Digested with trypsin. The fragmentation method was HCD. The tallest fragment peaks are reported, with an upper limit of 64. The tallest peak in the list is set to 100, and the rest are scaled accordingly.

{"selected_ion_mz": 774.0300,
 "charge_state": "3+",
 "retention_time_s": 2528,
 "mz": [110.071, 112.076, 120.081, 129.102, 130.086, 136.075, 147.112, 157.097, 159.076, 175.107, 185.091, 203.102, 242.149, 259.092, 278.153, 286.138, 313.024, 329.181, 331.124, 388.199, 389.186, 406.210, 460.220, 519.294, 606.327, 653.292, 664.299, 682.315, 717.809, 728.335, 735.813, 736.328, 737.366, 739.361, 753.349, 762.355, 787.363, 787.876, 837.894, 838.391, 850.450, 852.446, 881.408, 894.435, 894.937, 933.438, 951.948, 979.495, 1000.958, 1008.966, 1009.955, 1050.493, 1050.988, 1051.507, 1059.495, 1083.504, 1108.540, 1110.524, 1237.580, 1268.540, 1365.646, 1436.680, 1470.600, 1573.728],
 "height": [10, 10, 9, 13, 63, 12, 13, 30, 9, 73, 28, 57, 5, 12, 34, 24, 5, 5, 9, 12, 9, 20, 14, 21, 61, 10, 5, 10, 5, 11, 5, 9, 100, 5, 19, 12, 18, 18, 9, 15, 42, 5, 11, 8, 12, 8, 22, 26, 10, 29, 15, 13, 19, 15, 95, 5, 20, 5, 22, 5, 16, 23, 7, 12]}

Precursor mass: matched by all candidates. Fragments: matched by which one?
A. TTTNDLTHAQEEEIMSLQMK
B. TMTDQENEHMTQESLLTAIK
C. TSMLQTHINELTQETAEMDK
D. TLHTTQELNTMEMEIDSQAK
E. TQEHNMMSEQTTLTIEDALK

Best fit: A

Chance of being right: 0.99
Peaks accounted for: H immonium = 110.071; y(1)-H2O = 129.102; y(1)-NH3 = 130.086; y(1) = 147.112; a(2) = 175.107; b(2)-H2O = 185.091; b(2) = 203.102; internal LQ = 242.149; internal EE = 259.092; y(2) = 278.153; b(3)-H2O = 286.138; internal SLQ = 329.181; internal TND = 331.124; y(3)-H2O = 388.199; y(3)-NH3 = 389.186; y(3) = 406.210; internal MSLQ = 460.220; y(4) = 519.294; y(5) = 606.327; b(13)++ = 735.813; y(6) = 737.366; y(13)++ = 787.363; y(14)++ = 837.894; y(14)++ M+1 = 838.391; y(7) = 850.450; y(15)++ = 894.435; y(15)++ M+1 = 894.937; y(16)++ = 951.948; y(8) = 979.495; y(17)++ = 1008.966; y(18)-H2O++ = 1050.493; y(18)-NH3++ = 1050.988; y(18)++ = 1059.495; b(10) = 1083.504; y(9) = 1108.540; y(10) = 1237.580; y(11) = 1365.646; y(12) = 1436.680; y(13) = 1573.728